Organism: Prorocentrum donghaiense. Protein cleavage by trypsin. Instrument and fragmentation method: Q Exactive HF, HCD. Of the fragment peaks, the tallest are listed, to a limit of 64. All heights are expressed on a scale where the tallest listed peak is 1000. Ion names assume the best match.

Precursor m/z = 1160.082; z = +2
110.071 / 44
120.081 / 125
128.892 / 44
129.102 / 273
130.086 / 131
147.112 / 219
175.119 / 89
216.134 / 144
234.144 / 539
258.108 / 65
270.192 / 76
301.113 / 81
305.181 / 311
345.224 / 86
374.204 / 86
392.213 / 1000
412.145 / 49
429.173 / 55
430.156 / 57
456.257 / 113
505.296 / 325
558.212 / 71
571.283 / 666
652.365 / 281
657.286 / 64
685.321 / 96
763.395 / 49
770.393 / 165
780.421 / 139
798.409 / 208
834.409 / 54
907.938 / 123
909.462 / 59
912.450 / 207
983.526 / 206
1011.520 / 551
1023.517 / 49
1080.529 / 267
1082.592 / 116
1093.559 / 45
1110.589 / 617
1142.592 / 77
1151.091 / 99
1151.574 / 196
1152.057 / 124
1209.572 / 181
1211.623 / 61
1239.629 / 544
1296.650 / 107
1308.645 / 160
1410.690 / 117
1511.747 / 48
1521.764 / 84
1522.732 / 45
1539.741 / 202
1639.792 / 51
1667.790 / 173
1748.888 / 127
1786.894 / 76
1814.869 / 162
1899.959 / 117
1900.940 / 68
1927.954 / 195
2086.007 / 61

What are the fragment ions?
147.112: y1 +K
234.144: y2 +S
305.181: y3 +A
392.213: y4 +S
505.296: y5 +I
652.365: y6 +F
780.421: y7 +Q
909.462: y8 +E
1023.517: y9 +N
1080.529: y10 +G
1209.572: y11 +E
1308.645: y12 +V
1521.764: y14 +NV
1748.888: y16 +NI
270.192: b2 +RL
456.257: b4 +GE
571.283: b5 +D
685.321: b6 +N
798.409: b7 +I
912.450: b8 +N
1011.520: b9 +V
1110.589: b10 +V
1239.629: b11 +E
1296.650: b12 +G
1410.690: b13 +N
1539.741: b14 +E
1667.790: b15 +Q
834.409: b15 2+
1814.869: b16 +F
907.938: b16 2+
1927.954: b17 +I
2086.007: b19 +SA
129.102: y1-H2O
130.086: y1-NH3
216.134: y2-H2O
374.204: y4-H2O
763.395: y7-NH3
1093.559: b10-NH3
983.526: a9
1082.592: a10
1511.747: a14
1639.792: a15
1899.959: a17
1151.574: parent-NH3 2+
258.108: int. EQ
301.113: int. EGN
429.173: int. GNEQ
430.156: int. EGNE
120.081: imm. F

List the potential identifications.
#1 RLGEDNINVVEGNEQFISASK, confident